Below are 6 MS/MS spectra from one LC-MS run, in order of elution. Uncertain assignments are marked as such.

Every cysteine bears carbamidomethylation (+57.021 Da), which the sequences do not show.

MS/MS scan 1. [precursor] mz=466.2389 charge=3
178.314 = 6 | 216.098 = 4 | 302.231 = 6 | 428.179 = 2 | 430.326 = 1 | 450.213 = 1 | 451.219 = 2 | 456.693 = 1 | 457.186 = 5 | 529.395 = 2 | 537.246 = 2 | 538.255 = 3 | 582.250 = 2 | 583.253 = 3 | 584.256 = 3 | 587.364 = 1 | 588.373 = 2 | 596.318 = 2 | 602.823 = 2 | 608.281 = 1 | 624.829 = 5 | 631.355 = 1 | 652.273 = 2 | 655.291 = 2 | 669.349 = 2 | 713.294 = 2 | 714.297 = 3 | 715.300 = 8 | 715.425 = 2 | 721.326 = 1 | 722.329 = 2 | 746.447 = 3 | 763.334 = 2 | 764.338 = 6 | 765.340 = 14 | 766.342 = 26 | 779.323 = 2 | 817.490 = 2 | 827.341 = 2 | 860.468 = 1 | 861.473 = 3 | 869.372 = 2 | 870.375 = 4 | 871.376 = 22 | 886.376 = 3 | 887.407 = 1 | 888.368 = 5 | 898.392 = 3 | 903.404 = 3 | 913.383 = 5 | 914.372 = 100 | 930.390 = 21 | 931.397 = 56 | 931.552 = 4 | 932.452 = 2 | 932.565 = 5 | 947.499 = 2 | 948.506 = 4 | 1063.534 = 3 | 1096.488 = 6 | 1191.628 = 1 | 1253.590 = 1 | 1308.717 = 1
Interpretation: KRKVCGDSDKGF [good]
Matched intensity: 13%
Fragment annotation: 302.231 = c2, 430.326 = c3, 450.213 = z4, 451.219 = z4+H, 529.395 = c4, 537.246 = z5, 538.255 = z5+H, 596.318 = c10^2, 624.829 = c11^2, 652.273 = z6, 746.447 = c6, 860.468 = c7-H, 861.473 = c7, 947.499 = c8-H, 948.506 = c8, 1063.534 = c9, 1096.488 = z10, 1191.628 = c10, 1253.590 = z11+H

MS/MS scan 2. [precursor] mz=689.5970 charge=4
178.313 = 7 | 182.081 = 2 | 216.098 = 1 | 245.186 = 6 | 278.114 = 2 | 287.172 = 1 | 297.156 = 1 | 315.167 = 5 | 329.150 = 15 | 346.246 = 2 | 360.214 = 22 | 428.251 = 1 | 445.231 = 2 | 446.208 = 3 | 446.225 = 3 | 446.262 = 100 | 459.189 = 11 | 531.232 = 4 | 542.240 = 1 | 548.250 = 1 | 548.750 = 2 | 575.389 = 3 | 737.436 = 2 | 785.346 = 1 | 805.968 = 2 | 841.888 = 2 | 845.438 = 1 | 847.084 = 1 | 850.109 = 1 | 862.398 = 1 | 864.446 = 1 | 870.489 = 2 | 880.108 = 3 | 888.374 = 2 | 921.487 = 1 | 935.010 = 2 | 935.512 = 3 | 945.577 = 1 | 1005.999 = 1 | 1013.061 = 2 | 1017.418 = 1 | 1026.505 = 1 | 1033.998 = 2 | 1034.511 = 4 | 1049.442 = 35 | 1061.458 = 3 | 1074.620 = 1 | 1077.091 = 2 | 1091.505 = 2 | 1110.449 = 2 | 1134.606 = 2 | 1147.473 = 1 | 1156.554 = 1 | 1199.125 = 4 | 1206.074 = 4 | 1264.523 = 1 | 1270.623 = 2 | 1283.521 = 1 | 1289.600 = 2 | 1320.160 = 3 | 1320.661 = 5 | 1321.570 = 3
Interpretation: TVKTKDGVVEITGKHEERQDEHGY [firm]
Matched intensity: 18%
Fragment annotation: 182.081 = y1, 346.246 = c3, 575.389 = c5, 737.436 = c14^2, 785.346 = z13^2, 805.968 = c15^2, 841.888 = z14^2, 845.438 = c22^3, 847.084 = z22^3, 864.446 = c23^3, 870.489 = c16^2, 880.108 = z23^3, 888.374 = z7, 935.010 = c17^2, 935.512 = c17^2 isotope, 945.577 = c9, 1013.061 = c18^2, 1017.418 = z8, 1033.998 = z18^2, 1074.620 = c10, 1077.091 = c19^2, 1091.505 = z19^2, 1134.606 = c20^2, 1147.473 = z9+H, 1199.125 = c21^2, 1206.074 = z21^2, 1283.521 = z10

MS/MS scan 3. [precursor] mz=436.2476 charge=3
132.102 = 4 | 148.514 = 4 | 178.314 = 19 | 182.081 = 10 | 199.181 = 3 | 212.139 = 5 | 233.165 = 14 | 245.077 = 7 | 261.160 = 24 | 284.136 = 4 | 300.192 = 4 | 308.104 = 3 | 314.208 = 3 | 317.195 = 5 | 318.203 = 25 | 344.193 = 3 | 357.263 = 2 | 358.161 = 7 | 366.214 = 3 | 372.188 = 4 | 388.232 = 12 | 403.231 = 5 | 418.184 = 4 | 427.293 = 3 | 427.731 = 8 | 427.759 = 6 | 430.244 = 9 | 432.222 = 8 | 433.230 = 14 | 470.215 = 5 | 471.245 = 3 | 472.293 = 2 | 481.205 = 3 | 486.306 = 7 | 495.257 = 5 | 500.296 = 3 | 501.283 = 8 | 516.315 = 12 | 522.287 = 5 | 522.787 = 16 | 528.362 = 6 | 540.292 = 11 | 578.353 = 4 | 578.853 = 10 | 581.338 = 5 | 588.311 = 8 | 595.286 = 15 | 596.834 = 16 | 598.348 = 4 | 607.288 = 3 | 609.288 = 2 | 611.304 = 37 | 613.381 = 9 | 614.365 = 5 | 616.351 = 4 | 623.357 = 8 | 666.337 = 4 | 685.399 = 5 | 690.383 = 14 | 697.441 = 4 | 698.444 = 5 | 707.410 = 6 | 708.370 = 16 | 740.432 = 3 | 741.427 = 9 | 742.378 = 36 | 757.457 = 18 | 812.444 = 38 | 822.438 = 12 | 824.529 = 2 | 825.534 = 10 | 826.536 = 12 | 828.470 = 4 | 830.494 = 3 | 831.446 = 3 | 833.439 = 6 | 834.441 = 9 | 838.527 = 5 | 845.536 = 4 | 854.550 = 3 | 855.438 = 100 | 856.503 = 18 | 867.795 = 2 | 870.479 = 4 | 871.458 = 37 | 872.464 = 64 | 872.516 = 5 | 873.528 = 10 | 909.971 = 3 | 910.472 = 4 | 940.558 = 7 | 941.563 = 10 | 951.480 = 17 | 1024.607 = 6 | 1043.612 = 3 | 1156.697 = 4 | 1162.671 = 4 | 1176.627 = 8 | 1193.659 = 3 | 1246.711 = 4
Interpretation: EHWVPREKIL [good]
Matched intensity: 12%
Fragment annotation: 132.102 = y1, 284.136 = c2, 357.263 = z3, 430.244 = p-H2O^3, 470.215 = c3, 486.306 = z4, 540.292 = c8^2, 581.338 = z9^2, 596.834 = c9^2, 666.337 = c5, 822.438 = c6, 838.527 = z7, 854.550 = y7, 951.480 = c7, 1024.607 = z8, 1162.671 = z9+H

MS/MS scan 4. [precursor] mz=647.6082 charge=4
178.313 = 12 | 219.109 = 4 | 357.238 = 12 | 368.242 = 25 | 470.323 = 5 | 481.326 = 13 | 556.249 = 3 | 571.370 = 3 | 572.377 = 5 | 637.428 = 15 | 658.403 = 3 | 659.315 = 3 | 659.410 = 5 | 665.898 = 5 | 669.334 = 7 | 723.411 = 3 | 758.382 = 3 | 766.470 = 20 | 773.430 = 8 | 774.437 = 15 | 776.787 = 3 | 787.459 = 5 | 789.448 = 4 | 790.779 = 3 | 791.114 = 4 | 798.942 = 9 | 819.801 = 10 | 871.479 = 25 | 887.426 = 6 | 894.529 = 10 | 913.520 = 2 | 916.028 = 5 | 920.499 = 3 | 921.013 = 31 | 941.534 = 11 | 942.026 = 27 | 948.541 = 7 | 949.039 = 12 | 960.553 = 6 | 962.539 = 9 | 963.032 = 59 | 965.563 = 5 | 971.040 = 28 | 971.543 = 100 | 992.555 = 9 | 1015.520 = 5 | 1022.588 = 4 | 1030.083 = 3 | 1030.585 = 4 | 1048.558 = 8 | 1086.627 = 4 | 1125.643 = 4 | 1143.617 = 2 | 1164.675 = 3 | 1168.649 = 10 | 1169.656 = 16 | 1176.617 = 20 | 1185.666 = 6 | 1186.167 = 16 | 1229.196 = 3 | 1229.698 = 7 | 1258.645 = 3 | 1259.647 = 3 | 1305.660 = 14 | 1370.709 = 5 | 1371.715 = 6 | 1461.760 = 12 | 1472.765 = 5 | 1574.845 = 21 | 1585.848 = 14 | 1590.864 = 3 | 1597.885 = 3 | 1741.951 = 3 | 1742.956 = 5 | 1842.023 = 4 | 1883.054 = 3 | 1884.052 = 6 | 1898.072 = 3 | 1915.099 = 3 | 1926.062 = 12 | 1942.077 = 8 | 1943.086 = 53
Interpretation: NSEAHLLPILPKDKKEVEIREE [firm]
Matched intensity: 19%
Fragment annotation: 219.109 = c2, 556.249 = c5, 659.315 = z5, 665.898 = c12^2, 669.334 = c6, 723.411 = c13^2, 758.382 = z6, 776.787 = c20^3, 787.459 = c14^2, 790.779 = z20^3, 791.114 = z20^3 isotope, 798.942 = z13^2, 819.801 = c21^3, 887.426 = z7, 916.028 = c16^2, 948.541 = b17-NH3^2, 949.039 = b17-NH3^2 isotope, 960.553 = z16^2, 965.563 = c17^2, 992.555 = c9, 1015.520 = z8, 1030.083 = c18^2, 1030.585 = c18^2 isotope, 1086.627 = c19^2, 1143.617 = z9, 1164.675 = c20^2, 1168.649 = b11-NH3, 1185.666 = b11, 1229.196 = c21^2, 1229.698 = c21^2 isotope, 1258.645 = z10, 1259.647 = z10+H, 1597.885 = z13+H

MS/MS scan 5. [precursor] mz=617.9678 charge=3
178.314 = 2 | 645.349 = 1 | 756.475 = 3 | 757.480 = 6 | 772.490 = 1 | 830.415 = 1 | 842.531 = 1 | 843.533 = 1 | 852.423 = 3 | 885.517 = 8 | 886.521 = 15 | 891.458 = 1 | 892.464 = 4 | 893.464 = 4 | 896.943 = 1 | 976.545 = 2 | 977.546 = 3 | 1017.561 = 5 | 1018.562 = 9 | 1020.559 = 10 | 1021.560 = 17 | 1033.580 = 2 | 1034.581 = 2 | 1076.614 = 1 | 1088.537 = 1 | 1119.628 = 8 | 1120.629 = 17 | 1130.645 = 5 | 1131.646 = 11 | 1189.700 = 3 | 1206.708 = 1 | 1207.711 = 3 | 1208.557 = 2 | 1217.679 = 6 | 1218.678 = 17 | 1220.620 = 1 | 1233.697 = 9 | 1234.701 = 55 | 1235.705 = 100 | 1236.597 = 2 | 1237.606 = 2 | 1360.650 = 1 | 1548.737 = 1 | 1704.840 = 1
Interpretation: VVYDDSDRPSGIPERF [tentative]
Fragment annotation: 645.349 = z5, 852.423 = c15^2, 1208.557 = c11, 1360.650 = z12+H

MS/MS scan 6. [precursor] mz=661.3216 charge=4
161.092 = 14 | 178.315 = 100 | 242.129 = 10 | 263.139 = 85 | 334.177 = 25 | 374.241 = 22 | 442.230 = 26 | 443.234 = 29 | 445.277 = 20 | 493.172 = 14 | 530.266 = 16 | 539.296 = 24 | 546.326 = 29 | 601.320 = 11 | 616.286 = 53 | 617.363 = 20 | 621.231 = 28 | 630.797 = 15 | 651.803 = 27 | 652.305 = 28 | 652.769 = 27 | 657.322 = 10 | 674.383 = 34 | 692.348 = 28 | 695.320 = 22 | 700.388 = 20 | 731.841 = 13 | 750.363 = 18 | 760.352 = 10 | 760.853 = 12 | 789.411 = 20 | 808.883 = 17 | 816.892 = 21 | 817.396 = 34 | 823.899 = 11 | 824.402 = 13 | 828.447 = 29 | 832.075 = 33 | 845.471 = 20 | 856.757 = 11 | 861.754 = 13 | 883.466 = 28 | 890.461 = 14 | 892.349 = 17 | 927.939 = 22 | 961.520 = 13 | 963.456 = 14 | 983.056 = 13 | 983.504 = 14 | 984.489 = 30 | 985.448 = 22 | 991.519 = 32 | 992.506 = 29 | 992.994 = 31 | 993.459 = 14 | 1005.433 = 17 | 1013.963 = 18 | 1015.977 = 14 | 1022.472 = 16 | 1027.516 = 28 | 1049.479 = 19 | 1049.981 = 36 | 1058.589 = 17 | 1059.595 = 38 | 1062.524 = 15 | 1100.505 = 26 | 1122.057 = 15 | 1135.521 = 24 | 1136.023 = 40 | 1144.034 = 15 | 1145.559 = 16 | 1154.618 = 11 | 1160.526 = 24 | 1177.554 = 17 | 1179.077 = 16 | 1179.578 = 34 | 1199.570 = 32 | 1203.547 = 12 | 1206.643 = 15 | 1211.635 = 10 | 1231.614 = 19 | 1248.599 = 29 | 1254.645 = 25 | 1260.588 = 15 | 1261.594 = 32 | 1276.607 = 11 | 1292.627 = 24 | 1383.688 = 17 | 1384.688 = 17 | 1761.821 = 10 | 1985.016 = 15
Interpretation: EVKATAGDTHLGGEDFDNRLVNHF [firm]
Matched intensity: 43%
Fragment annotation: 374.241 = c3, 445.277 = c4, 546.326 = c5, 617.363 = c6, 630.797 = z10^2, 674.383 = c7, 692.348 = c14^2, 695.320 = z11^2, 731.841 = y12^2, 760.352 = y13^2, 760.853 = y13^2 isotope, 789.411 = c8, 808.883 = z14^2, 816.892 = y14^2, 817.396 = y14^2 isotope, 832.075 = c23^3, 883.466 = z7, 890.461 = c9, 927.939 = z16^2, 985.448 = z17^2, 993.459 = y17^2, 1013.963 = z18^2, 1015.977 = c19^2, 1027.516 = c10, 1049.479 = z19^2, 1049.981 = z19^2 isotope, 1122.057 = c21^2, 1135.521 = z21^2, 1136.023 = z21^2 isotope, 1145.559 = z9, 1179.077 = c22^2, 1179.578 = c22^2 isotope, 1199.570 = z22^2, 1248.599 = y23-NH3^2, 1254.645 = c13, 1260.588 = z10, 1261.594 = z10+H, 1276.607 = y10, 1383.688 = c14, 1384.688 = c14 isotope

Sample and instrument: The material is from Homo sapiens. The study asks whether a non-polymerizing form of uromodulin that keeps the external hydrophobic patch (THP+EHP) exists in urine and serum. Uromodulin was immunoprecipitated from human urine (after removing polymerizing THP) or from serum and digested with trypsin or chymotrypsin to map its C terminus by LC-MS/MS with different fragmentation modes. Sample details: method: Orbitrap Fusion Lumos, chymotrypsin digest, EThcD. Cleavage enzyme: chymotrypsin. MS2 fragmentation method: EThcD.